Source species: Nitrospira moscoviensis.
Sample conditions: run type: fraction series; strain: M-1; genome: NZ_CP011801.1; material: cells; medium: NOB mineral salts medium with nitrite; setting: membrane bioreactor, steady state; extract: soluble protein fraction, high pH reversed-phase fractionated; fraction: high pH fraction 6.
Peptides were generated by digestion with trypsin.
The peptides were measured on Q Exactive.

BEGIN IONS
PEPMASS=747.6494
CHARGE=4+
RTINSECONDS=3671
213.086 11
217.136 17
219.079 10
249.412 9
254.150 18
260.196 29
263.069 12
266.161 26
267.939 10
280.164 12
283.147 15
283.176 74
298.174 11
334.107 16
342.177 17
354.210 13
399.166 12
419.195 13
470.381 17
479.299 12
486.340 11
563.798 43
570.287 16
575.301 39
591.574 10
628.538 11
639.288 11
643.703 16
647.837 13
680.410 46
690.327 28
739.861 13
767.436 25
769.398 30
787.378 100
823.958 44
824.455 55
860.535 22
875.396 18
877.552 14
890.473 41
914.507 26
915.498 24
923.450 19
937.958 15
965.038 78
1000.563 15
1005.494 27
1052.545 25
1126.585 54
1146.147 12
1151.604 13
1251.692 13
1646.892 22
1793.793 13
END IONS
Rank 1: LSAM[Oxidation]DLNNLAPGKPVTVVVHKPN[Deamidated]GEEIK
P(correct): 90%
Other contenders: n/a
Formula: C131H219N35O42S
Intensity explained: 53%
Cleavages seen: 12 of 27
Protein match: Aconitate hydratase A (acnA, A0A0K2G845)
Location: 696-723
Fragment ions:
254.150	b3-H2O
260.196	y2
280.164	internal-PVT-H2O
283.176	internal-PGK
298.174	internal-PVT
334.107	internal-AM[Oxidation]D
342.177	internal-LNN
354.210	internal-APGK
419.195	b4
479.299	internal-PGKPV
575.301	y5
643.703	y18³⁺
690.327	y6
769.398	b15²⁺
787.378	y7
823.958	y15²⁺
824.455	y15²⁺ iso1
875.396	b8
965.038	y18²⁺
1000.563	y19²⁺
1052.545	y9
1151.604	y10
1646.892	y15